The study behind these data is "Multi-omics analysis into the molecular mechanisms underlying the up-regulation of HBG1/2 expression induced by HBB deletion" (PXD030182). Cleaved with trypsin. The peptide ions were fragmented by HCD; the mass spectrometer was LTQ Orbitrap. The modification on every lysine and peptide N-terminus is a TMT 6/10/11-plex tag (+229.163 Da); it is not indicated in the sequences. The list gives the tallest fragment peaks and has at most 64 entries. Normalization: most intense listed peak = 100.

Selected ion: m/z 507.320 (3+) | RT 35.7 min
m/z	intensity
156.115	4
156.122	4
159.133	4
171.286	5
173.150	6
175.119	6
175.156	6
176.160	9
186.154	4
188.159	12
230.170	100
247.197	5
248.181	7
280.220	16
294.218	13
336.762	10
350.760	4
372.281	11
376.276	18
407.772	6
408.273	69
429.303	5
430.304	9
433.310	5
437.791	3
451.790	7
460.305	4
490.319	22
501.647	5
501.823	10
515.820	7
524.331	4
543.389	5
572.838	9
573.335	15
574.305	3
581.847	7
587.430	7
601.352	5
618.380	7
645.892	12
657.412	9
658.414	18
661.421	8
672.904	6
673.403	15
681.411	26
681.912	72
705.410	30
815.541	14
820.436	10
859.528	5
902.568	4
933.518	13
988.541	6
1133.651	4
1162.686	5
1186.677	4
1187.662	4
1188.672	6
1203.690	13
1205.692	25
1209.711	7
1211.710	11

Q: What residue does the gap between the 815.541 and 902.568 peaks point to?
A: It works out to 87.027, which fits serine (S) (residue mass 87.032).

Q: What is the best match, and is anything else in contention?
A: KLDSQNK
Certainty: 99%

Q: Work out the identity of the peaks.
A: cleaved tag = 230.17, b1 2+ = 294.22, b2 2+ = 350.76, y1 = 376.28, b3 2+ = 408.27, b4 2+ = 451.79, y2 = 490.32, p-NH3 3+ = 501.65, b5 2+ = 515.82, b6 2+ = 572.84, b1 = 587.43, y3-NH3 = 601.35, y3 = 618.38, y4 = 705.41, b3 = 815.54, y5 = 820.44, b4 = 902.57, y6 = 933.52

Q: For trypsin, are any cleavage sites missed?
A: Missed sites: 1, after K1.